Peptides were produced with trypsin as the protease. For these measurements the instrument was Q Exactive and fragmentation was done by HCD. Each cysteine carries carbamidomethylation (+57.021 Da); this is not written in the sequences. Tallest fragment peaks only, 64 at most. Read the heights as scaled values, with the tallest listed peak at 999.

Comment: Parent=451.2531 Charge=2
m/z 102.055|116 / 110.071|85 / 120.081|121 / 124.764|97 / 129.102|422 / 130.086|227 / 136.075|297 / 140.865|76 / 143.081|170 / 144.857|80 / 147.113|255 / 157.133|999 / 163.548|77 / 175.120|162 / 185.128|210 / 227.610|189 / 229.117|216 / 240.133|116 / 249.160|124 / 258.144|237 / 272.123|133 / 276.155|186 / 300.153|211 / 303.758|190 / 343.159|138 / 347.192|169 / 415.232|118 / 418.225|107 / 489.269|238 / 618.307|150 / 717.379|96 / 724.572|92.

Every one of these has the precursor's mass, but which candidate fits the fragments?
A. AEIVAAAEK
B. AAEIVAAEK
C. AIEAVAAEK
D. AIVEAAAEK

Option D.

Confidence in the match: high
Explained peaks: 102.06 is immonium E; 129.10 is y1-H2O; 130.09 is y1-NH3; 143.08 is int(AA); 147.11 is y1; 157.13 is a2; 185.13 is b2; 229.12 is int(VE); 258.14 is y2-H2O; 272.12 is int(EAA); 276.16 is y2; 300.15 is int(VEA); 343.16 is int(EAAA); 347.19 is y3; 418.23 is y4; 489.27 is y5; 618.31 is y6; 717.38 is y7